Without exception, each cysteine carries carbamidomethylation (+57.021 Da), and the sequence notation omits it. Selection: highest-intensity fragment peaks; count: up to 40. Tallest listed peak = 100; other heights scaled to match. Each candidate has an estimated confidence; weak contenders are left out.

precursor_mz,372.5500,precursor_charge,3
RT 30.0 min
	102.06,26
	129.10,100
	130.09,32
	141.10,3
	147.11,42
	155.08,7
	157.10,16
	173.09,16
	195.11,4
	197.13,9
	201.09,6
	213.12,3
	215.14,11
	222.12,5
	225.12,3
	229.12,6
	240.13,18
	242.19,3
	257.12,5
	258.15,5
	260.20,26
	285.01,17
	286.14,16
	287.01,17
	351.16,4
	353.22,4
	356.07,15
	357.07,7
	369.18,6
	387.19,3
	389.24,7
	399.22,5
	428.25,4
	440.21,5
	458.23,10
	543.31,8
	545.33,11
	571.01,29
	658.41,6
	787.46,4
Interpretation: AEKELGVEIK (99%)
Calculated mass: 1114.6234 Da
Precursor error: +4.3 ppm
Backbone bonds with an ion: 7 of 9
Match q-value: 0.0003
Stretches of unproven order: A1-E2, G6-V7
Identified fragments:
	102.06,26 immonium E
	129.10,100 y1-H2O
	130.09,32 y1-NH3
	141.10,3 ?
	147.11,42 y1
	155.08,7 ?
	157.10,16 ?
	173.09,16 a2
	195.11,4 ?
	197.13,9 ?
	201.09,6 b2
	213.12,3 ?
	215.14,11 ?
	222.12,5 ?
	225.12,3 ?
	229.12,6 ?
	240.13,18 ?
	242.19,3 y2-H2O
	257.12,5 ?
	258.15,5 ?
	260.20,26 y2
	285.01,17 ?
	286.14,16 internal-GVE
	287.01,17 ?
	351.16,4 ?
	353.22,4 ?
	356.07,15 ?
	357.07,7 ?
	369.18,6 internal-EKE-H2O
	387.19,3 internal-EKE
	389.24,7 y3
	399.22,5 internal-ELGV
	428.25,4 internal-KELG
	440.21,5 b4-H2O
	458.23,10 b4
	543.31,8 ?
	545.33,11 y5
	571.01,29 ?
	658.41,6 y6
	787.46,4 y7

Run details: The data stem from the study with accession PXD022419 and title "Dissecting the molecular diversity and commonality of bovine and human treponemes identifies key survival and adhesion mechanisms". Sample conditions: material: cell pellet. Proteolytic enzyme: trypsin. Instrument | Q Exactive.